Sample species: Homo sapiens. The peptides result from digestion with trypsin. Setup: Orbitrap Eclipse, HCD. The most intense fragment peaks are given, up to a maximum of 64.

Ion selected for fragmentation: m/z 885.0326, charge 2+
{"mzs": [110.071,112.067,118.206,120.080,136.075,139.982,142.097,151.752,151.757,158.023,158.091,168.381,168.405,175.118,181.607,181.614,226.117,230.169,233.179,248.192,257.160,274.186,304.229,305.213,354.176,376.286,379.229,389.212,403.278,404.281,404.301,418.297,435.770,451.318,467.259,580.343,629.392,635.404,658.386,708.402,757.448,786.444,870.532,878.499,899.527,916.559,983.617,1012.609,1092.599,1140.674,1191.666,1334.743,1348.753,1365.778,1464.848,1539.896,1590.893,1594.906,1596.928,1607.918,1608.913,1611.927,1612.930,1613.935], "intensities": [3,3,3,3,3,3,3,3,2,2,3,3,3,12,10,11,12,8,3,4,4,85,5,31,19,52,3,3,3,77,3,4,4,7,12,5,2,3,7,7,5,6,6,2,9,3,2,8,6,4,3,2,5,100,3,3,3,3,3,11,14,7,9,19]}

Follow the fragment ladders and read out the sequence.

The precursor ion at m/z 885.0326 carries charge 2+, so its neutral mass is 1768.051 Da.

Take water plus a proton (19.018) as the start and read the y series from the C-terminus:
y1 175.118: +156.100 = R
y2 274.186: +99.068 = V
y3 389.212: +115.026 = D
y? 658.386: +269.174 = a gap consistent with L/I + R
y? 786.444: +128.058 = Q
y? 899.527: +113.083 = L/I
y? 1012.609: +113.082 = L/I
y? 1140.674: +128.065 = Q
y? 1365.778: +225.104 = a gap consistent with P + Q
Final y -> MH+: 403.28 = V with the terminal +304.21

Start at 1.007 (a proton) and follow the b series from the N-terminus:
b1 404.281: +403.274 = V with the terminal +304.21
b3 629.392: +225.111 = a gap consistent with P + Q
b4 757.448: +128.056 = Q
b5 870.532: +113.084 = L/I
b6 983.617: +113.085 = L/I

Partial sequence: [TMTpro]-V{225.111}QLLQ{269.174}DVR. Each L may be isoleucine.

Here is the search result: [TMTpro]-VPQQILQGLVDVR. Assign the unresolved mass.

225.111 = PQ (calculated 225.111)
269.174 = GLV (calculated 269.174)
The peptide's calculated mass is 1768.053 Da.

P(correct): 99%
Matched peaks: 1365.778: y12, 274.186: y2, 404.281: b1, 376.286: a1, 305.213: intact tag, 354.176: PQQ internal, 175.118: y1, 467.259: PQQI internal, 226.117: PQ internal, 899.527: y8, 1012.609: y9, 658.386: y6, 708.402: PQQILQ internal, 870.532: b5, 786.444: y7, 757.448: b4, 580.343: PQQIL internal, 1348.753: y12-NH3, 1140.674: y10, 257.160: y2-NH3, 389.212: y3, 158.091: y1-NH3, 983.617: b6, 629.392: b3